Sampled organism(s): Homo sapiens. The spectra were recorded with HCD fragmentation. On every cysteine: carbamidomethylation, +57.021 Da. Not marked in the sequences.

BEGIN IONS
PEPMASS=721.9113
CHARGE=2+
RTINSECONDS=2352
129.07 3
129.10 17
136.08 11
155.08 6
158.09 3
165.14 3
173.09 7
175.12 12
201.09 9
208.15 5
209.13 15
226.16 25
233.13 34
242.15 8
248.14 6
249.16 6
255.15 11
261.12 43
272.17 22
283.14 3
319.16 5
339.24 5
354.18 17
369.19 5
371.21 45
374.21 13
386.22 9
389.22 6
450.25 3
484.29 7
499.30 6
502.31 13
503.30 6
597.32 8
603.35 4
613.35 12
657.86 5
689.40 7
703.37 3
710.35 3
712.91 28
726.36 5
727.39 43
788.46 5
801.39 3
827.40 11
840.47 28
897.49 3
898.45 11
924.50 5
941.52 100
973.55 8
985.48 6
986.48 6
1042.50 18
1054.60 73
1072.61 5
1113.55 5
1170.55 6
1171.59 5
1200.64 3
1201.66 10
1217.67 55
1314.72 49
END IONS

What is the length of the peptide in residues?
12 amino acid residues.

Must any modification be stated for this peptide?
No modification to report.

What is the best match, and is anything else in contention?
KPYITINNLNPR [99%]

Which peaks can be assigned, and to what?
y8 = 941.52, y9 = 1054.60, y10 = 1217.67, y11 = 1314.72, b3-H2O = 371.21, y6 = 727.39, int(PY) = 261.12, int(PY-CO) = 233.13, precursor-H2O++ = 712.91, y7 = 840.47, b2 = 226.16, y2 = 272.17, b2-NH3 = 209.13, b4 = 502.31, int(PYI) = 374.21, y1 = 175.12, y5 = 613.35, y2-NH3 = 255.15, immonium Y = 136.08, y3 = 386.22, b4-H2O = 484.29, y4 = 499.30, b3 = 389.22, b2-H2O = 208.15, y3-NH3 = 369.19, y11++ = 657.86, y8-NH3 = 924.50, b5 = 603.35, y10-NH3 = 1200.64, y1-NH3 = 158.09, y6-NH3 = 710.35